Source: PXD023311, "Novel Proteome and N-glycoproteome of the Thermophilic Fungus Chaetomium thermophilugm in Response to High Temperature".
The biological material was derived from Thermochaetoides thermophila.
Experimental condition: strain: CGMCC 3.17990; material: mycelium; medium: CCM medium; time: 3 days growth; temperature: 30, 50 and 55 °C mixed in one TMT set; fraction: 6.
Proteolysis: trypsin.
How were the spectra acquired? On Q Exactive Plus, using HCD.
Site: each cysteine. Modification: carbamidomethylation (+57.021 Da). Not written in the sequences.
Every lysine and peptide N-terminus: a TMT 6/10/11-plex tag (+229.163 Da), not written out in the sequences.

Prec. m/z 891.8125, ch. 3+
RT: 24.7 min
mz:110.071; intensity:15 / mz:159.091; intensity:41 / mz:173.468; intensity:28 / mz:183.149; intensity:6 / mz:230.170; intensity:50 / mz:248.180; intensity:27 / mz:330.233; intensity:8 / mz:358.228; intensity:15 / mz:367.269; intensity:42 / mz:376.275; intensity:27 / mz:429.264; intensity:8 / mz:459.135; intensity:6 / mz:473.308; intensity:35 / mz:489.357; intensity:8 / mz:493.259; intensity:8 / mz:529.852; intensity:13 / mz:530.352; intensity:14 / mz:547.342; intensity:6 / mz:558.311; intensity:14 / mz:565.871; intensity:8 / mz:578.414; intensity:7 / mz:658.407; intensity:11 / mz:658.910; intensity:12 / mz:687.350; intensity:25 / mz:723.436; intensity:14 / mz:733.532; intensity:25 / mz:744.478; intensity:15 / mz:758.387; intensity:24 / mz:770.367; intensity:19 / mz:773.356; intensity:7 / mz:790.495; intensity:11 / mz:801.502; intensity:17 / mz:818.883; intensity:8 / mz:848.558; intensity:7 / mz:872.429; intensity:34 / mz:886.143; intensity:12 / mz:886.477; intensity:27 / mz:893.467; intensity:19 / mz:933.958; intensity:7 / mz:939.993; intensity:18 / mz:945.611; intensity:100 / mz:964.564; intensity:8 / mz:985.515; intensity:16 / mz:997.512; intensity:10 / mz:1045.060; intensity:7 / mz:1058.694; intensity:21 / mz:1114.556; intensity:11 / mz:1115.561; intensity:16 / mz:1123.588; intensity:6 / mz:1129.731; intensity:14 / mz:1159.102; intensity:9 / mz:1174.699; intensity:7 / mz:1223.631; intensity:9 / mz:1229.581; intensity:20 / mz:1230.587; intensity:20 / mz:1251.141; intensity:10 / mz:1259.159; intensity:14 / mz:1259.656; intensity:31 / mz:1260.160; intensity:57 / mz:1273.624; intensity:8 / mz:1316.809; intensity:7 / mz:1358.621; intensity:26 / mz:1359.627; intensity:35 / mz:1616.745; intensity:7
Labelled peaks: y(1) 376.275, y(2) 733.532, y(2)(2+) 367.269, y(3) 848.558, y(4) 945.611, y(4)(2+) 473.308, y(5) 1058.694, y(5)(2+) 529.852, y(6) 1129.731, y(7)(2+) 658.407, b(1) 358.228, b(2) 429.264, b(3) 558.311, b(4) 687.350, b(5) 758.387, b(6) 872.429, b(7) 985.515, b(8) 1114.556, b(9) 1229.581, b(10) 1358.621, a(1) 330.233, precursor-NH3(3+) 886.143, immonium W 159.091, tag ion 230.170, y(5)(2+) isotope 530.352, y(7)(2+) isotope 658.910, precursor-NH3(3+) isotope 886.477, b(9) isotope 1230.587, b(10) isotope 1359.627
Best hit: QAEEANLEDEWALPDKK, 99%
Mods: only the fixed ones
Molecular formula: C110[13C]12H192N25[15N]3O38
Backbone bonds with an ion: 16 of 16
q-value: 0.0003
Species: Chaetomium thermophilum
Observed mass: 2672.416 Da
Order taken from the database: none